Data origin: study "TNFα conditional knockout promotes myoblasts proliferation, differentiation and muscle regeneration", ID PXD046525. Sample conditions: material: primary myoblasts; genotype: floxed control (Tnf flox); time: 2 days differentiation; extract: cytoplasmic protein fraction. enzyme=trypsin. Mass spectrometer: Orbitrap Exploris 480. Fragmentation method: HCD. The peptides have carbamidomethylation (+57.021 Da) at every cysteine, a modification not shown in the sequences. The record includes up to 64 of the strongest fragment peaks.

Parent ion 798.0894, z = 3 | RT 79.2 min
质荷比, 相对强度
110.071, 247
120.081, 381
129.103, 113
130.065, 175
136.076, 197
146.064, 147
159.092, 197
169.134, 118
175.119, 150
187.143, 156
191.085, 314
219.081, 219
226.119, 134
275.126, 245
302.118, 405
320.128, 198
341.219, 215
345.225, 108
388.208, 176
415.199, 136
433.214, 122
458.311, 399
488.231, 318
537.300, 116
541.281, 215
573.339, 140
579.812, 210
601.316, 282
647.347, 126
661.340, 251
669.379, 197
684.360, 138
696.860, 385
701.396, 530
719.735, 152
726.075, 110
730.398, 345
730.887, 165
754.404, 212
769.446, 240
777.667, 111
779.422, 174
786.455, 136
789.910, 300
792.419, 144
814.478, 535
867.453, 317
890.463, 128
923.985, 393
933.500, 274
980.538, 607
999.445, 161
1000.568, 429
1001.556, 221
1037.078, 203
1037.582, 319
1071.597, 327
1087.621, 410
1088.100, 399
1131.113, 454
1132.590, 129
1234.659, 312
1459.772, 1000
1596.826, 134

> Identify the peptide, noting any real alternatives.
MSTLLIHHPQYAWLQDLGLR (99%)

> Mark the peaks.
* 175.119 = y1 +R
* 345.225 = y3 +GL
* 458.311 = y4 +L
* 573.339 = y5 +D
* 701.396 = y6 +Q
* 814.478 = y7 +L
* 1000.568 = y8 +W
* 1071.597 = y9 +A
* 1234.659 = y10 +Y
* 1459.772 = y12 +PQ
* 730.398 = y12++
* 1596.826 = y13 +H
* 867.453 = y14++ +H
* 923.985 = y15++ +I
* 980.538 = y16++ +L
* 1037.078 = y17++ +L
* 1131.113 = y19++ +ST
* 219.081 = b2 +MS
* 320.128 = b3 +T
* 433.214 = b4 +L
* 933.500 = b8
* 579.812 = b10++ +PQ
* 661.340 = b11++ +Y
* 696.860 = b12++ +A
* 789.910 = b13++ +W
* 684.360 = y6-NH3
* 302.118 = b3-H2O
* 415.199 = b4-H2O
* 191.085 = a2
* 792.419 = prec-NH3+++
* 226.119 = int(PQ)
* 275.126 = int(HH)
* 388.208 = int(IHH)
* 110.071 = imm. H
* 136.076 = imm. Y
* 159.092 = imm. W
* 1037.582 = y17++ 13C

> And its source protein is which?
Alpha-aminoadipic semialdehyde dehydrogenase (Aldh7a1, Q9DBF1), residues 29 to 48.

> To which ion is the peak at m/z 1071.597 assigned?
For m/z 1071.597, the assignment is y9: the last 9 residues (AWLQDLGLR), charge 1+.

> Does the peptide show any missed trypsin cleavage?
There are none.